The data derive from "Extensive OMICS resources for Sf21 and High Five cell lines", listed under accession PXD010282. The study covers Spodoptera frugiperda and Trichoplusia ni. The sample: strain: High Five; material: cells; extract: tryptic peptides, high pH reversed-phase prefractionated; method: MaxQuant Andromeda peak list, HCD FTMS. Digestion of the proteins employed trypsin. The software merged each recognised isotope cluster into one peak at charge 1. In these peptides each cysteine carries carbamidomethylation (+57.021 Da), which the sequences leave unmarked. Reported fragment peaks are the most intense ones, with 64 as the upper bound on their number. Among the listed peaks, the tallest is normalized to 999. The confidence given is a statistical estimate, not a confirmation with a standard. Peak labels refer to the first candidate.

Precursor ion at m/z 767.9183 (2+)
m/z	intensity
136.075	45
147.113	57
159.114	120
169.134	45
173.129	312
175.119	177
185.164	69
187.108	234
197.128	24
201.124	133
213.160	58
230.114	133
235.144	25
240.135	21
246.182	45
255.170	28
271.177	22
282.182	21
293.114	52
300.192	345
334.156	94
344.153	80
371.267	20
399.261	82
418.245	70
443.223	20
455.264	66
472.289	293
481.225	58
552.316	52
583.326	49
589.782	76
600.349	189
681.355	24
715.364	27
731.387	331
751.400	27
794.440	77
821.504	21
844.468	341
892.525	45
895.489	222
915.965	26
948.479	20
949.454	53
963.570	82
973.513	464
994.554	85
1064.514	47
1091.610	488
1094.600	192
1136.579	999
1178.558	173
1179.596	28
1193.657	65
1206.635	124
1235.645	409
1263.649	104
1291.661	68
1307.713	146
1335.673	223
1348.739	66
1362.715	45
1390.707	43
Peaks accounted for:
1136.579,y9
973.513,y8
1235.645,y10
300.192,b3
844.468,y7
731.387,y6
173.129,int TV-CO
472.289,y4
187.108,b2
600.349,y5
175.119,y1
201.124,int TV
159.114,a2
399.261,b4
185.164,int VI-CO
455.264,y4-NH3
1348.739,y11
213.160,int VI
293.114,int YE
583.326,y5-NH3
136.075,imm. Y
282.182,b3-H2O
371.267,a4
Proposed sequence: SVIVYELMQPTVR [near certain, 99%]
PTMs: none | Share of listed intensity explained: 60% | Cleavages seen: 9 of 12 | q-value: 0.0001 | Precursor neutral mass: 1533.822 Da